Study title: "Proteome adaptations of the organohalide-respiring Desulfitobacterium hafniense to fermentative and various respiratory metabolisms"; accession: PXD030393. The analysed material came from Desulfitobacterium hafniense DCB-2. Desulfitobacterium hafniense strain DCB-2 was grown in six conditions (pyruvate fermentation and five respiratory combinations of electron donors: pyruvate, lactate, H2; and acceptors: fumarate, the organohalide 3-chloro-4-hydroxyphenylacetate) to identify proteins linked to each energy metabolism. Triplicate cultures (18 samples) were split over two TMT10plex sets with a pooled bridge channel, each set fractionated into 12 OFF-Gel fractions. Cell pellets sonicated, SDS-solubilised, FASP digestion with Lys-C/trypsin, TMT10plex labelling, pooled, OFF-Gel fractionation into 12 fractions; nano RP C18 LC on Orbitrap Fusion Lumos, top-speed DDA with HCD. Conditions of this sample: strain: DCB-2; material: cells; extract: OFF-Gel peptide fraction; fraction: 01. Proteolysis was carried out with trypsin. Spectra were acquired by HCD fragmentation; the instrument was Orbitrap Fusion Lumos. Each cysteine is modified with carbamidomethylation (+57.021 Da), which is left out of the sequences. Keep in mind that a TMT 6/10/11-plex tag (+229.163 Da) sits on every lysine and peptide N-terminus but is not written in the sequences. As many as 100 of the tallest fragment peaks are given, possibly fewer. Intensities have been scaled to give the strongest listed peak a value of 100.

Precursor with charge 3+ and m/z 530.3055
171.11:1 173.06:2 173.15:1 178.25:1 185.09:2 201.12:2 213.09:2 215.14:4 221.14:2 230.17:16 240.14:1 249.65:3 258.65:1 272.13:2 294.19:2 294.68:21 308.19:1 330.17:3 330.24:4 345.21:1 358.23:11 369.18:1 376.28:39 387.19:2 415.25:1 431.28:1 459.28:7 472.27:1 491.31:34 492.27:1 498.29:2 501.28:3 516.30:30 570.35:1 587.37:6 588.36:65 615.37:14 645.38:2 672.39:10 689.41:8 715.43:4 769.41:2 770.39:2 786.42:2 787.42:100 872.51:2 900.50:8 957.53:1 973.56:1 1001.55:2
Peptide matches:
1. QTGVGDITPDK (0.99)
Modified residues: only the fixed ones
Calculated monoisotopic mass: 1587.8874 Da
Precursor mass error: +4.6 ppm
Backbone bonds with an ion: 10 of 10
Protein: Putative cell wall binding repeat 2-containing protein (Dhaf_4483, B8FWI6)
Location: 448-458
Protein's organism: Desulfitobacterium hafniense
Precursor neutral mass: 1587.895 Da
Cleavage: one end was not made by the enzyme
Marked peaks: GD internal 173.06, PD-CO internal 185.09, PD internal 213.09, IT internal 215.14, intact tag 230.17, VGD internal 272.13, y3++ 294.68, DIT internal 330.17, a1 330.24, y4++ 345.21, b1 358.23, y1 376.28, GDIT internal 387.19, a2 431.28, b2 459.28, y2 491.31, b3-H2O 498.29, b3 516.30, y3-H2O 570.35, a4 587.37, y3 588.36, b4 615.37, b5 672.39, y4 689.41, b6-H2O 769.41, b6-NH3 770.39, b6 787.42, a7 872.51, b7 900.50, a8 973.56, b8 1001.55